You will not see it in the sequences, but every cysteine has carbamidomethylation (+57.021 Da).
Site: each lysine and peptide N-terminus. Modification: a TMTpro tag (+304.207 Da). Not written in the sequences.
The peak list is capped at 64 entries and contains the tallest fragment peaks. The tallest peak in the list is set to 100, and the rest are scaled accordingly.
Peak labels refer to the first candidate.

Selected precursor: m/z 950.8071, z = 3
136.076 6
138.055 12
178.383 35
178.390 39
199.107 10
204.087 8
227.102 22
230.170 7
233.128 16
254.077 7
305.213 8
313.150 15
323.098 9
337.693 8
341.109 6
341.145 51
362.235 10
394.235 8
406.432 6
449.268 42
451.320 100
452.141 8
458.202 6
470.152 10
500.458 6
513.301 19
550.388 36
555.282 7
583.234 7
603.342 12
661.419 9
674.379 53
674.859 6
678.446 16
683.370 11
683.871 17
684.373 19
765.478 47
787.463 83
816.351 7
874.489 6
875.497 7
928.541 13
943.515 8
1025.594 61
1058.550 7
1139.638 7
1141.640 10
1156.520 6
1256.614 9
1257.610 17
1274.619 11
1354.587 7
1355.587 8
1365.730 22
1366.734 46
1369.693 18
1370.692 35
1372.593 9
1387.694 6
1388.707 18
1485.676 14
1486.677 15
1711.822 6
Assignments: 451.320 = y1, 550.388 = y2, 678.446 = y3, 765.478 = y4, 928.541 = y5, 1025.594 = y6, 513.301 = y6^2+, 1139.638 = y7, 1365.730 = y9, 683.370 = y9^2+, 362.235 = b1, 449.268 = b2, 603.342 = b4, 674.379 = b5, 787.463 = b6, 874.489 = b7, 1156.520 = b9, 1372.593 = b11, 1485.676 = b12, 661.419 = y3-NH3, 674.859 = y9-NH3^2+, 943.515 = b8-H3PO4, 1058.550 = b9-H3PO4, 1274.619 = b11-H3PO4, 1354.587 = b11-H2O, 1387.694 = b12-H3PO4, 199.107 = int(PE-CO), 227.102 = int(PE), 313.150 = int(SPGA), 341.145 = int(PEN), 136.076 = imm(Y), 305.213 = intact tag, 683.871 = y9^2+ isotope, 684.373 = y9^2+ 2nd isotope, 875.497 = b7 isotope, 1355.587 = b11-H2O isotope, 1486.677 = b12 isotope
Likeliest peptide: GSPGALSS(+79.97)DSELPENPYSQVK
Probability: 85%
Not ruled out: GSPGALS(+79.97)SDSELPENPYSQVK [10%]
Positional isomers that this scan does not fully resolve.
Calculated mass: 2849.3981 Da
Error: +0.5 ppm
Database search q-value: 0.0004
From protein: Cingulin (Cgn, P59242)
Location: 83-103
Neutral mass: 2849.399 Da
Residues the ladder does not order: P3-G4, S8-D9, S10-E11, P13-E14

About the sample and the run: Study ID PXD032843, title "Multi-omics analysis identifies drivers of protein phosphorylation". Sample: Mus musculus. The sample: strain: Collaborative Cross strains (mixed in multiplex); material: kidney; treatment: fasted 6 hours; extract: Fe-NTA phosphopeptide enrichment; multiplexed samples: male and female mice of 58 Collaborative Cross strains plus pooled reference. Cleavage enzyme: trypsin. Fragmented using HCD.